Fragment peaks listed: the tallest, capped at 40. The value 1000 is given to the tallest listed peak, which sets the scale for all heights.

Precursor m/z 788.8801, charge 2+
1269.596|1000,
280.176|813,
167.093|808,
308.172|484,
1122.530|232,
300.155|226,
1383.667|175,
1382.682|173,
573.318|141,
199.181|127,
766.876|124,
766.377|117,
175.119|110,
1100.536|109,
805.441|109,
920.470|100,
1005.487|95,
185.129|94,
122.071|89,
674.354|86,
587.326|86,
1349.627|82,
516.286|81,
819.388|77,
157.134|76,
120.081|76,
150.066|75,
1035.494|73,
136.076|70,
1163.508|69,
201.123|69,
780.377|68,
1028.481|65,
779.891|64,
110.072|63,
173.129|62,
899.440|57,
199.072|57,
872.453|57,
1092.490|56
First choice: H[Carbamidomethyl]IFSDDSSELTIR (low, 45%); or [Carbamidomethyl]-HIFSDDSSELTIR (low, 45%)
These differ only in where the modification sits.
From protein: Neural cell adhesion molecule 1 (Ncam1, P13595)
Protein's organism: Mus musculus
Peak identities for the first candidate:
1269.60 y11+
280.18 a2+
167.09 a1+
308.17 b2+
1122.53 y10+
1382.68 y12+
175.12 y1+
805.44 y7+
920.47 y8+
120.08 imm F
1035.49 y9+
780.38 prec-NH3++
110.07 imm H

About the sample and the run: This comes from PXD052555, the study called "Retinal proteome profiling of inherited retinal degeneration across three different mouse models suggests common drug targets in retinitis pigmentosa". The origin of the sample is Mus musculus. Recorded for this sample: material: retina; genotype: wild type; health: healthy; time: postnatal day 38; setting: dark rearing to postnatal day 28, then cyclic light rearing for 9 days; sex: female. Proteolysis: trypsin. Measured on Q Exactive (HCD).